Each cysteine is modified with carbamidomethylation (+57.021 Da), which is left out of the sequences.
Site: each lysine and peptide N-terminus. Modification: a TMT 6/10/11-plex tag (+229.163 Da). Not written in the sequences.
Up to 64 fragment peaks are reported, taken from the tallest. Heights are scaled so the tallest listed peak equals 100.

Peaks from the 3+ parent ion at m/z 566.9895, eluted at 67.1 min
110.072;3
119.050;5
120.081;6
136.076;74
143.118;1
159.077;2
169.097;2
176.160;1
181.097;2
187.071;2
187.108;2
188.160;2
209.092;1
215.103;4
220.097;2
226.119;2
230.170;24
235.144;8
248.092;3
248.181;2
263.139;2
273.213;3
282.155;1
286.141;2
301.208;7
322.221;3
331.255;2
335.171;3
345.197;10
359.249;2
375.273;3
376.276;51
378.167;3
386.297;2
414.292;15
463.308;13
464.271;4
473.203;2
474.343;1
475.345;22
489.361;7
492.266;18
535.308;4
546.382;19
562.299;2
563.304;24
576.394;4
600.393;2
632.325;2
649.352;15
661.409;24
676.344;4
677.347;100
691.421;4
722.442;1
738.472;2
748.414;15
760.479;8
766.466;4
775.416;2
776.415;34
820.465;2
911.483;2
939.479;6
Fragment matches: 376.276 (y1); 475.345 (y2); 546.382 (y3); 661.409 (y4); 760.479 (y5); 345.197 (b1); 492.266 (b2); 563.304 (b3); 677.347 (b4); 776.415 (b5); 939.479 (b6); 359.249 (y1-NH3); 464.271 (a2); 535.308 (a3); 649.352 (a4); 911.483 (a6); 159.077 (int DA-CO); 187.071 (int DA); 187.108 (int VD-CO); 215.103 (int VD); 235.144 (int VY-CO); 263.139 (int VY); 286.141 (int VDA); 378.167 (int YVD); 120.081 (imm(F)); 136.076 (imm(Y)); 230.170 (whole tag)
Proposed sequence: DFANVYVDAVK
Assignment confidence: almost certain, 99%
Modified residues: only the fixed ones
Chemical formula: C73[13C]8H125N15[15N]2O22
Mass error: +4.3 ppm
Share of listed intensity explained: 78%
Measured neutral mass: 1697.947 Da
Order not fixed by the main ion series: none

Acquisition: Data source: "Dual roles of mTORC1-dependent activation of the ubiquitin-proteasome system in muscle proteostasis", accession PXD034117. The sample was prepared from Mus musculus. Experimental condition: material: skeletal muscle. enzyme=trypsin. Note that the instrument was Q Exactive HF.